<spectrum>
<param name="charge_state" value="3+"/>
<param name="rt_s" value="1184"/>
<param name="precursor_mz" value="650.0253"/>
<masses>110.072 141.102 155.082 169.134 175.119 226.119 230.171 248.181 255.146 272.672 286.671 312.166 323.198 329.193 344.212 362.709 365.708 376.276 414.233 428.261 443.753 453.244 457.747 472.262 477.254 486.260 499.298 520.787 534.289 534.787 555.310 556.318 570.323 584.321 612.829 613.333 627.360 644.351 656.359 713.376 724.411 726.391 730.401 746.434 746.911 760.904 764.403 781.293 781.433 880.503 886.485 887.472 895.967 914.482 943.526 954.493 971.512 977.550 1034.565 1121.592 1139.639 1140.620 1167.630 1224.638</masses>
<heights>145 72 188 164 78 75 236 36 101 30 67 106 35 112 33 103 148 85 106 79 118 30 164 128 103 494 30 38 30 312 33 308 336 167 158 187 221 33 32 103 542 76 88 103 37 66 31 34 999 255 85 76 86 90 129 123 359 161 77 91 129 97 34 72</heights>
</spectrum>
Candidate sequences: {"[+229.1629]-RGETGPSGPVGPAGAVGPR": "99%"}
Mods: a TMT 6/10/11-plex tag on the N-terminus | Elemental formula: C80[13C]4H139N26[15N]O26 | Monoisotopic mass: 1947.0489 Da | Precursor error: +2.6 ppm | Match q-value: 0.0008 | From protein: Collagen alpha-2(I) chain (COL1A2, P08123) | Protein's organism: Homo sapiens | Peptide ends: one end was not made by the enzyme
Fragment matches: internal-GP 155.082, y1 175.119, internal-GPA 226.119, cleaved tag 230.171, y2-NH3 255.146, b3²⁺ 286.671, y3-NH3 312.166, y3 329.193, y8²⁺ 362.709, b5²⁺ 365.708, b6²⁺ 414.233, y4 428.261, internal-PAGAVG 453.244, b7²⁺ 457.747, b8-H2O²⁺ 477.254, b8²⁺ 486.260, y5 499.298, b9²⁺ 534.787, b3-NH3 555.310, y6 556.318, b10²⁺ 584.321, b11²⁺ 612.829, b11²⁺+i 613.333, y7 627.360, parent-NH3³⁺ 644.351, b4-NH3 656.359, b5-NH3 713.376, y8 724.411, b5 730.401, b15²⁺ 760.904, y9-NH3 764.403, y9 781.433, y10 880.503, b18²⁺ 887.472, b7 914.482, b8-NH3 954.493, b8 971.512, y11 977.550, y12 1034.565, y13 1121.592, a10 1139.639, b10 1167.630, b11 1224.638

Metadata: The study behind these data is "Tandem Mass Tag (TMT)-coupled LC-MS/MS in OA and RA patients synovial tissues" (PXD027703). The sample was prepared from Homo sapiens. Recorded for this sample: run type: fraction series; material: synovial tissue; mixed groups: rheumatoid arthritis pools and osteoarthritis pools; extract: high pH reversed-phase peptide fraction. Digestion protease: trypsin. Spectra from Q Exactive, fragmentation method HCD.